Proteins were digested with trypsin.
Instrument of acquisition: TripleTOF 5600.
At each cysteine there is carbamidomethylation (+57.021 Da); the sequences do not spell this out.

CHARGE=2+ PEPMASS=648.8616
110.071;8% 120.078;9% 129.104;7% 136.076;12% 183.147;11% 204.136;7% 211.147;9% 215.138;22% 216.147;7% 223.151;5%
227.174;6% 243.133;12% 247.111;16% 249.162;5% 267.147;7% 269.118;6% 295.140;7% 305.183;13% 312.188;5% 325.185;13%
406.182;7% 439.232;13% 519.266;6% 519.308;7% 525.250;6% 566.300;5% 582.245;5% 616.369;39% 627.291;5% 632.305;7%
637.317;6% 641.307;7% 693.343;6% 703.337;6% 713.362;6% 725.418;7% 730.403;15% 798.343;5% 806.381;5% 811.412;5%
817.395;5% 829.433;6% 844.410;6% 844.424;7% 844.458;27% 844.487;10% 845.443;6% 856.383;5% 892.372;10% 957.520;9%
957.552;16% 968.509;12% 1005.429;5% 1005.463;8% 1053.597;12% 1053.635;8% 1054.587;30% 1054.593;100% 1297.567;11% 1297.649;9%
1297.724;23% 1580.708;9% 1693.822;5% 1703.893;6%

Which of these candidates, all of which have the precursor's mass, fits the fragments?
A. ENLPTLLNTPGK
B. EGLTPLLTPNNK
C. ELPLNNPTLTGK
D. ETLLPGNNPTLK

Answer C: ELPLNNPTLTGK.

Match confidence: 99%
Peak identities: 129.104 is y1-H2O; 204.136 is y2; 215.138 is a2; 243.133 is b2; 305.183 is y3; 312.188 is a3; 439.232 is PLNN internal; 519.308 is y5; 616.369 is y6; 730.403 is y7; 844.458 is y8; 957.552 is y9; 1054.587 is y10